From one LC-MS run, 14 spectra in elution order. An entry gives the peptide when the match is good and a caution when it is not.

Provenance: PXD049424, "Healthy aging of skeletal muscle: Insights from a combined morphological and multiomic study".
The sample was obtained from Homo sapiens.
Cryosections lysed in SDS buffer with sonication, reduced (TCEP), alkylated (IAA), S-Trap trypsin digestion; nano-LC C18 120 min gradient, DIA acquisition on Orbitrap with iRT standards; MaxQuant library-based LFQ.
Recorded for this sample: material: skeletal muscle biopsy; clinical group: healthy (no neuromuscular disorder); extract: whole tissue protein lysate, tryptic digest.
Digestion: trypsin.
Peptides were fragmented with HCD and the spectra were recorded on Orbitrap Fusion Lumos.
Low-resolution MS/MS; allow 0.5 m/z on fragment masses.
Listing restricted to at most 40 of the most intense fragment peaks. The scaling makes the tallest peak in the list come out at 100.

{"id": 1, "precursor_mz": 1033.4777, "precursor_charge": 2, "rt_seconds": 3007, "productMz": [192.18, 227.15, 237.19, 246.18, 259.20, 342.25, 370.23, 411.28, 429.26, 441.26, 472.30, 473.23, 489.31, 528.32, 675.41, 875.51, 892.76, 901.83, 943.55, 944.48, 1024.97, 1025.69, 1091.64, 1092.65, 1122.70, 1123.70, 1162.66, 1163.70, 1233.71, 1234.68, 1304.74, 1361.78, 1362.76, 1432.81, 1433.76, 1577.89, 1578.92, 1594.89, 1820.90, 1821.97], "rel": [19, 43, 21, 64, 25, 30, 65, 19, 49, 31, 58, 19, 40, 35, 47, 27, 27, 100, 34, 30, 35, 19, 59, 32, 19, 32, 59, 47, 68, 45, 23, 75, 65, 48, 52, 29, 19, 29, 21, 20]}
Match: unidentified

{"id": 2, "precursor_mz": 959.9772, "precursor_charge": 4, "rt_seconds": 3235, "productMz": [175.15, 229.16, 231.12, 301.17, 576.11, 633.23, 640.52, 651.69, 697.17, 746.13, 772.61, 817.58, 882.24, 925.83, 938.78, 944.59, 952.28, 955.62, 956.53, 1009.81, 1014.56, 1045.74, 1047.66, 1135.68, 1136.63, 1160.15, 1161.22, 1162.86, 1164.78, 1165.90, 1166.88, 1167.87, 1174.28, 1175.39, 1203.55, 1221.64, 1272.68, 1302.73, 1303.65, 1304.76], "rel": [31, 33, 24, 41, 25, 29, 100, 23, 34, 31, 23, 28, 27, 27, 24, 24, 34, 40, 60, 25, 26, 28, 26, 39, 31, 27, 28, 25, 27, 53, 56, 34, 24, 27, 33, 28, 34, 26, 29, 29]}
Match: NNIDKLEGDHQLIQEALVFDNKHTN[+0.9840]YTMEHIR, probability 35% / NNIDKLEGDHQLIQEALVFDNKHTNYTMEHIR at M+1, probability 20% / NNIDKLEGDHQLIQEALVFDN[+0.9840]KHTNYTMEHIR, probability 15% / another sequence or form, probability 30%
Peak assignments, taking the likeliest candidate:
955.62 → precursor-H2O++++
229.16 → b2
175.15 → y1
746.13 → b13++
633.23 → b11++
1045.74 → y17++
1221.64 → y20-H2O++ or b31+++
1047.66 → y8-NH3 or y26+++
1302.73 → y10
1174.28 → y19++

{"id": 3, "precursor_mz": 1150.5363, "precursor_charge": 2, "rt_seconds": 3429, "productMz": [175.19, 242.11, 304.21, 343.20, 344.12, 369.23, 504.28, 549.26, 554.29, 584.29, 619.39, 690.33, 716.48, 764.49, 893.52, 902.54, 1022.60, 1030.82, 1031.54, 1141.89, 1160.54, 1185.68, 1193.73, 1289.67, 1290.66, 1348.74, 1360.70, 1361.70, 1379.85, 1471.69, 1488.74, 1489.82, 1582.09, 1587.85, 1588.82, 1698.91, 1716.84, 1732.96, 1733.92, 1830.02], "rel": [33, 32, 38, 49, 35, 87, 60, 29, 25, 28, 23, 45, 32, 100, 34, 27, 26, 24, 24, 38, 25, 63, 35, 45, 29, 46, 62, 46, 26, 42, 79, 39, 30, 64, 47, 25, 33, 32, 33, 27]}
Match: NDLQLQ[+0.9840]VQAEQDNLADAEER, probability 65% / NDLQLQVQ[+0.9840]AEQDNLADAEER, probability 25% / NDLQLQVQAEQDNLADAEER at M+1, probability 5%
Peak assignments, taking the likeliest candidate:
1488.74 → y13
1587.85 → y14
1360.70 → y12
504.28 → y4
343.20 → b3
1588.82 → y14 M+1
1361.70 → y12 M+1
1289.67 → y11
690.33 → y6
1471.69 → y13-NH3
1489.82 → y13 M+1
1141.89 → precursor-H2O++
304.21 → y2
175.19 → y1
1716.84 → y15
1290.66 → y11 M+1
584.29 → b5
1830.02 → y16
1698.91 → y15-H2O
1160.54 → y10
619.39 → y5

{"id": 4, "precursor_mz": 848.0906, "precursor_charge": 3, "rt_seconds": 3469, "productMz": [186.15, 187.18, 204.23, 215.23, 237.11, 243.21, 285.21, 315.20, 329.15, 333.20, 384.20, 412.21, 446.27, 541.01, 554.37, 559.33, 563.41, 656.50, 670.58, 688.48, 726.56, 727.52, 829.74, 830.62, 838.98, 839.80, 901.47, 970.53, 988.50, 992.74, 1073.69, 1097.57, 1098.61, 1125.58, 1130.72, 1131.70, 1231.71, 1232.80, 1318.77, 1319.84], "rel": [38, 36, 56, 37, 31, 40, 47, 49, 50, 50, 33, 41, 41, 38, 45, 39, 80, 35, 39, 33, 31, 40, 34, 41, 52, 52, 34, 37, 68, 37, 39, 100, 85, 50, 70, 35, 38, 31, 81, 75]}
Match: [+27.9949]-WNTEDKVSHVSTGGGASLELLEGK, probability 90%
Elemental formula: C109H172N30O40; Error: +6.0 ppm; Share of listed intensity explained: 56%; Cleavages seen: 13 of 23; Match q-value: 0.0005; Stretches of unproven order: T3-V7, G14-L18, E19-L20, G23-K24
Peak assignments:
1318.77 → y14
563.41 → b9++
1319.84 → y14 M+1
1130.72 → y12
988.50 → b8
204.23 → y2
333.20 → y3
1125.58 → b9
329.15 → b2
446.27 → y4
412.21 → b3-H2O
559.33 → b4 or y5
1073.69 → y11
1231.71 → y13
215.23 → b1
970.53 → b8-H2O
992.74 → y20++ or b19++
1131.70 → y12 M+1
656.50 → b11++
901.47 → b7
688.48 → y6
1232.80 → y13 M+1

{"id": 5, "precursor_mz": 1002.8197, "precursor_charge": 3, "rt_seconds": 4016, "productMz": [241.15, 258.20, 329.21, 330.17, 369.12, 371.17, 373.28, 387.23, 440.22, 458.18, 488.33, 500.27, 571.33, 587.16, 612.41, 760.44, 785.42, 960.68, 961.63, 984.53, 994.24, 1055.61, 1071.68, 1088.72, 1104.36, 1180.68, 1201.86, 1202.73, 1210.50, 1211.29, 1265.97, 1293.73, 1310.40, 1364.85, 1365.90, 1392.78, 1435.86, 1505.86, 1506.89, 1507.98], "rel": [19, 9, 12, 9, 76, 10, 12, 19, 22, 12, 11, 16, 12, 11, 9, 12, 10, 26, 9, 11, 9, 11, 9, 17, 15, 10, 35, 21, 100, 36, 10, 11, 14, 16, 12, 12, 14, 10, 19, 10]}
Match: EEQAEPDGTEVADKAAYLQSLNSADLLK at M+1, probability 65% / another sequence or form, probability 35%
Peak assignments:
1210.50 → y23++
369.12 → b3-H2O
1201.86 → y11
960.68 → y9 or y18++
440.22 → b4-H2O
1202.73 → y11 M+1
387.23 → b3
1506.89 → y14
241.15 → b2-H2O
1088.72 → y10
1364.85 → y12
1104.36 → y21++
1310.40 → y25++
1435.86 → y13
458.18 → b4
760.44 → y7
1365.90 → y12 M+1
373.28 → y3
587.16 → b5
488.33 → y4
1507.98 → y14 M+1
1180.68 → b22++
1071.68 → y10-NH3

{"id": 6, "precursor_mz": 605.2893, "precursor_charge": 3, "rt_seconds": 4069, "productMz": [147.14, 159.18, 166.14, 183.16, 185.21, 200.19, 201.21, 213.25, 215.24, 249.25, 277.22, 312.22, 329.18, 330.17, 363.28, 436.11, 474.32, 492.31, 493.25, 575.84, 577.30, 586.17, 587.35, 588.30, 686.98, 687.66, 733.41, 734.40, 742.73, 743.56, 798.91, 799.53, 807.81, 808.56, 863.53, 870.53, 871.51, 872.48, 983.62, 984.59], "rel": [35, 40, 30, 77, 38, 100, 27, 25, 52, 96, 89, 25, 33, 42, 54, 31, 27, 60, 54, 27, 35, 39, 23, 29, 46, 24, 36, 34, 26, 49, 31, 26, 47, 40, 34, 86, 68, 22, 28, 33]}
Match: AQELSDWIHQ[+0.9840]LESEK, probability 90%
Elemental formula: C79H120N20O29; Error: -3.8 ppm; Share of listed intensity explained: 46%; Cleavages seen: 10 of 14; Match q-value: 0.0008; Stretches of unproven order: A1-Q2, S5-D6, Q10-L11, S13-E14
Peak assignments:
200.19 → b2
183.16 → b2-NH3
492.31 → y4
363.28 → y3
743.56 → y12++
807.81 → y13++
686.98 → y11++
159.18 → immonium W
586.17 → y9++
147.14 → y1
734.40 → y6
329.18 → b3
984.59 → y8
436.11 → y7++
588.30 → y5-NH3
575.84 → y14-H2O+++
474.32 → y4-H2O
312.22 → b3-NH3

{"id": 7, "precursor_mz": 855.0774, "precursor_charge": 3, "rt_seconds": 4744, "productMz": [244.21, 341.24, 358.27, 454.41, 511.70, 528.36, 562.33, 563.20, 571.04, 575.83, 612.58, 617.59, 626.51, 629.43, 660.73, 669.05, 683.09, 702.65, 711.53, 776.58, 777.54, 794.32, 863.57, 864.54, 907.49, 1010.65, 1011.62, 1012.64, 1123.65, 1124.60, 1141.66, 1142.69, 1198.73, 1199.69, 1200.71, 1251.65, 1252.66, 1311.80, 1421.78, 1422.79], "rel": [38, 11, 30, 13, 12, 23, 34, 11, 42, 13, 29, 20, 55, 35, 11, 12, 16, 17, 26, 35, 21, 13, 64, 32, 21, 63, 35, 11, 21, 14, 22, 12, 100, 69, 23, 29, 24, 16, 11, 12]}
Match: TPGTWNHITDQIGMFSFTGLNPK at M+1, probability 45% / TPGTWNHITDQ[+0.9840]IGMFSFTGLNPK, probability 40% / another sequence or form, probability 15%
Either deamidation, or the instrument picked a heavier isotope.
Peak assignments, taking the likeliest candidate:
1198.73 → y11
1199.69 → y11 M+1
863.57 → y8
1010.65 → y9
626.51 → b11++
244.21 → y2
629.43 → y6
1011.62 → y9 M+1
776.58 → y7
562.33 → b10++
864.54 → y8 M+1
358.27 → y3
1251.65 → b11
711.53 → b13++ or y13-H2O++
1252.66 → b11 M+1
528.36 → y5
1141.66 → y10
907.49 → b8
1123.65 → b10 or y10-H2O
777.54 → y7 M+1
617.59 → b11-H2O++
702.65 → b13-H2O++
1311.80 → y12
683.09 → b12++
794.32 → b7
454.41 → b8++ or y4-NH3
1142.69 → y10 M+1
1422.79 → y13-NH3
1421.78 → b13
341.24 → y3-NH3

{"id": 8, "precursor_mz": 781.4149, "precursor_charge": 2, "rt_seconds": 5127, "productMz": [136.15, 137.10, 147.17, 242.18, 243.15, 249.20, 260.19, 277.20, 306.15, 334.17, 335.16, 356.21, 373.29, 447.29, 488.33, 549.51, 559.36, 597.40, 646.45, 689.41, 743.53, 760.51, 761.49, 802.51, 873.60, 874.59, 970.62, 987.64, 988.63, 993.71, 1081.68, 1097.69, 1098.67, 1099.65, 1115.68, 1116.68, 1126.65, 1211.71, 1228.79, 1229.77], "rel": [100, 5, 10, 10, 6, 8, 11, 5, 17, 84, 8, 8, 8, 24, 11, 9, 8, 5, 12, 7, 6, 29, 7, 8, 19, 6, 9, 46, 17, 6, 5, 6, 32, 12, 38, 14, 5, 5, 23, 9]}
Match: [+27.9949]-AAYLQNLNSADLLK, probability 85% / another sequence or form, probability 15%
Elemental formula: C69H112N18O23; Error: +0.3 ppm; Share of listed intensity explained: 92%; Cleavages seen: 11 of 13; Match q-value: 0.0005; Stretches of unproven order: A1-Y3
Peak assignments:
136.15 → immonium Y
334.17 → b3
987.64 → y9
1115.68 → y10
1098.67 → y10-NH3
760.51 → y7
447.29 → b4
1228.79 → y11
873.60 → y8
988.63 → y9 M+1
306.15 → a3
1116.68 → y10 M+1
1099.65 → y10-NH3 M+1
646.45 → y6
488.33 → y4
260.19 → y2
242.18 → y2-H2O
147.17 → y1
1229.77 → y11 M+1
970.62 → y9-NH3
549.51 → y10-H2O++
559.36 → y5
802.51 → b7
373.29 → y3
356.21 → y3-NH3
761.49 → y7 M+1
689.41 → b6
743.53 → y7-NH3
1097.69 → y10-H2O
874.59 → y8 M+1
1211.71 → y11-NH3

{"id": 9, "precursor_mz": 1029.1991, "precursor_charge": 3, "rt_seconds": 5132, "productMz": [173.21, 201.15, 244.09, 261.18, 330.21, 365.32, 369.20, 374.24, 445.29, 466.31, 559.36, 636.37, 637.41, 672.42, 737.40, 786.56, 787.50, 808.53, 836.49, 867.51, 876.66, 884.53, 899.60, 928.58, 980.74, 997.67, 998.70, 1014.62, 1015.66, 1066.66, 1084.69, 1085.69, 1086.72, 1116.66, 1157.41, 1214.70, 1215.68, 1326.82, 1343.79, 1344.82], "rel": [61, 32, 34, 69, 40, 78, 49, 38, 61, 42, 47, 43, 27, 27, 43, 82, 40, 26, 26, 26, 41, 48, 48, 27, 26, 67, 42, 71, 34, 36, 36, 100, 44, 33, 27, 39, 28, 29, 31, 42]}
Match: TVPPAVTGITFLSGGQSEEEAS[+27.9949]INLNAINK, probability 90%
Elemental formula: C134H217N35O48; Error: +4.5 ppm; Share of listed intensity explained: 58%; Cleavages seen: 15 of 29; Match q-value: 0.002; Stretches of unproven order: T1-V2, P3-A5, V6-I9, T10-F11, L12-E18, N29-K30
Peak assignments:
1085.69 → y10
786.56 → y7
1014.62 → y9
261.18 → y2
445.29 → y4
173.21 → a2
899.60 → y8
559.36 → y5
1086.72 → y10 M+1
466.31 → b5
787.50 → y7 M+1
1214.70 → y11
374.24 → y3
1084.69 → b11
1015.66 → y9 M+1
201.15 → b2
1343.79 → y12
1326.82 → y12-NH3
1215.68 → y11 M+1
672.42 → y6
808.53 → a9
836.49 → b9

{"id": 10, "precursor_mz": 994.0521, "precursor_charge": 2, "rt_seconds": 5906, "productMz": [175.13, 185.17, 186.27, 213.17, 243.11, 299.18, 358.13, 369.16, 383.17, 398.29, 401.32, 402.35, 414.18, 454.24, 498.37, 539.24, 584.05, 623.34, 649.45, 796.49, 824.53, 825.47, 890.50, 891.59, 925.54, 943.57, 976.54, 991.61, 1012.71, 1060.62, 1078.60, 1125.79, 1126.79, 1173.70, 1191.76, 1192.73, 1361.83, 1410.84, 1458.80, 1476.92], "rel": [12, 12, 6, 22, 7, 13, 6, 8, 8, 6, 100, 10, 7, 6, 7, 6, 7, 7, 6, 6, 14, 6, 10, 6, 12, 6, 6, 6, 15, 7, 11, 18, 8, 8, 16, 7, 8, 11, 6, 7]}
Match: VLIANN[+0.9840]GIAAVKC[+57.0215]MRSIR, probability 40% / VLIAN[+0.9840]NGIAAVKC[+57.0215]MRSIR, probability 10% / another sequence or form, probability 50%
Too few site-determining ions to place the modification firmly.
Peak assignments, taking the likeliest candidate:
213.17 → b2
1191.76 → y10
185.17 → a2
175.13 → y1
369.16 → a4
1173.70 → y10-H2O
1361.83 → y12
1192.73 → y10 M+1
1476.92 → y13
796.49 → b8
1458.80 → y13-H2O
358.13 → y3-NH3

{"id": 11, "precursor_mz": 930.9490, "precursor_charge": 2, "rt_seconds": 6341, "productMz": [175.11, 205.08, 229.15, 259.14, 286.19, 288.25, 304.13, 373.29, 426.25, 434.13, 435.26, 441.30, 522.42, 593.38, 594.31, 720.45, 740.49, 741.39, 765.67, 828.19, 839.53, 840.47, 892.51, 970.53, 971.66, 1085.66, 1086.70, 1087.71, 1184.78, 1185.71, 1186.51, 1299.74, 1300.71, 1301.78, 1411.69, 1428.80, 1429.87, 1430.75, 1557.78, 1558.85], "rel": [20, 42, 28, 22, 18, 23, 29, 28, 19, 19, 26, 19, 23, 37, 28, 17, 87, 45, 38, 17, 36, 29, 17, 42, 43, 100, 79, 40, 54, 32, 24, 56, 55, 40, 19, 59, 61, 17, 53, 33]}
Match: FGVEQ[+0.9840]DVDMVFASFIR, probability 90%
Elemental formula: C85H125N19O26S; Error: +3.8 ppm; Share of listed intensity explained: 70%; Cleavages seen: 14 of 15; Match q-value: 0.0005; Stretches of unproven order: F1-G2
Peak assignments:
1085.66 → y9
740.49 → y6
1086.70 → y9 M+1
1429.87 → y12 M+1
1428.80 → y12
1299.74 → y11
1300.71 → y11 M+1
1184.78 → y10
1557.78 → y13
741.39 → y6 M+1
970.53 → y8
205.08 → b2
593.38 → y5
839.53 → y7
1558.85 → y13 M+1
1185.71 → y10 M+1
304.13 → b3
435.26 → y3
522.42 → y4
288.25 → y2
175.11 → y1
1411.69 → y12-NH3
286.19 → b3-H2O

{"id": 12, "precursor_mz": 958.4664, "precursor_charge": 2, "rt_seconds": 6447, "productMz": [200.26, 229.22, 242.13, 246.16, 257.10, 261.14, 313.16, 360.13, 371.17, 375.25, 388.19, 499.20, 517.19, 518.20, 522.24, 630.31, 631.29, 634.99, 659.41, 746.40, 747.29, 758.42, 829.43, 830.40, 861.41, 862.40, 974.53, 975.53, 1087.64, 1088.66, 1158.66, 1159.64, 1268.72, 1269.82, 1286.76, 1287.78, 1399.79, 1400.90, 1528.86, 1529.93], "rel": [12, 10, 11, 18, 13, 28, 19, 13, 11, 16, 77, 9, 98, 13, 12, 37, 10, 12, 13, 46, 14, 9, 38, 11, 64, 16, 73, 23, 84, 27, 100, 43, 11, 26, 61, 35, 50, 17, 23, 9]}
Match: [+27.9949]-DLMELQALIDSHFEAR, probability 90%
Elemental formula: C83H130N22O28S; Error: +1.9 ppm; Share of listed intensity explained: 92%; Cleavages seen: 13 of 15; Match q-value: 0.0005; Stretches of unproven order: D1-L2, A15-R16
Peak assignments:
1158.66 → y10
517.19 → b4
1087.64 → y9
388.19 → b3
974.53 → y8
861.41 → y7
1286.76 → y11
1399.79 → y12
746.40 → y6
1159.64 → y10 M+1
829.43 → b7
630.31 → b5
1287.78 → y11 M+1
1088.66 → y9 M+1
975.53 → y8 M+1
1528.86 → y13
246.16 → y2
1400.90 → y12 M+1
862.40 → y7 M+1
375.25 → y3
747.29 → y6 M+1
257.10 → b2
659.41 → y5
518.20 → b4 M+1
360.13 → a3
522.24 → y4
634.99 → y11-H2O++
371.17 → b3-NH3
1268.72 → y11-H2O
830.40 → b7 M+1
229.22 → a2 or y2-NH3
631.29 → b5 M+1
499.20 → b4-H2O
1529.93 → y13 M+1
758.42 → b6

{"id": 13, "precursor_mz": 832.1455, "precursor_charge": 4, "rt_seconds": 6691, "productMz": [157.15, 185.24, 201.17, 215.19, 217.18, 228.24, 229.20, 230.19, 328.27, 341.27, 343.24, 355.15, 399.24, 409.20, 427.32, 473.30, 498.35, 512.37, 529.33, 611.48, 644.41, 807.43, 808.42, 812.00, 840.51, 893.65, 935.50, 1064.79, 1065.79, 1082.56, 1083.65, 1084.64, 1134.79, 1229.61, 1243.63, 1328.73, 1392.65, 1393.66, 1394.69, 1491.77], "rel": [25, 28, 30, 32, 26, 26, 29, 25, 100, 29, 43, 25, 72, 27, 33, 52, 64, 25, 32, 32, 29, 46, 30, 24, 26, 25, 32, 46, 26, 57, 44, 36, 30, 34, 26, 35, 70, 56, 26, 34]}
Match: VDIVAINDPFIDLNYMVYM[+15.9949]FQYDSTHGK at M+1, probability 70% / VDIVAINDPFIDLN[+0.9840]YMVYM[+15.9949]FQYDSTHGK, probability 15% / another sequence or form, probability 15%
Peak assignments, taking the likeliest candidate:
328.27 → b3
1392.65 → y11
498.35 → b5
1082.56 → y9
1393.66 → y11 M+1
1064.79 → y17++
807.43 → y7
1083.65 → y9 M+1
1491.77 → y12
1229.61 → y10
427.32 → b4
935.50 → y8
529.33 → y5
611.48 → b6
215.19 → b2
808.42 → y7 M+1
341.27 → y3
644.41 → y6
840.51 → b8
893.65 → y14++
512.37 → y5-NH3
812.00 → y13++

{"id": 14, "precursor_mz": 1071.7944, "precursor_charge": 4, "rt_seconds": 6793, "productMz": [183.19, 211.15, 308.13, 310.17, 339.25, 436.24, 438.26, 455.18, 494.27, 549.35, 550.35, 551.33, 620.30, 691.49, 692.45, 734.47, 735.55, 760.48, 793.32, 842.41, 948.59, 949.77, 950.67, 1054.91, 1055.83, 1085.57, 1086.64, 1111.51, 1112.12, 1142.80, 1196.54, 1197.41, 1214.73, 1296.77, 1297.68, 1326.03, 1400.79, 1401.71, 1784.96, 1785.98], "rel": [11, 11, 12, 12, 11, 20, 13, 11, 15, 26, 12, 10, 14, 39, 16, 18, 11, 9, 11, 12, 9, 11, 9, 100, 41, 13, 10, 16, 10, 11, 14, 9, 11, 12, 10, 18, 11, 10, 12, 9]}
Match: GHLQIAAC[+47.9847]PNQDPLQGTTGLIPLLGIDVWEHAYYLQYK, probability 90%
Elemental formula: C195H295N49O58S; Error: +2.9 ppm; Share of listed intensity explained: 63%; Cleavages seen: 16 of 37; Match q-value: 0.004; Stretches of unproven order: G1-L3, P9-I21, P22-L23, G25-V28, A32-Y34, Y37-K38
Peak assignments:
1054.91 → y17++
691.49 → b7
549.35 → b5
436.24 → b4
1326.03 → y23++ or b36+++
692.45 → b7 M+1
1196.54 → y20++ or y9-H2O
620.30 → b6
438.26 → y3
1085.57 → y8
310.17 → y2
1784.96 → y14
550.35 → b5 M+1
308.13 → b3
842.41 → b8
1400.79 → y10
949.77 → y15++
1214.73 → y9
1401.71 → y10 M+1
551.33 → y4
1086.64 → y8 M+1
948.59 → y7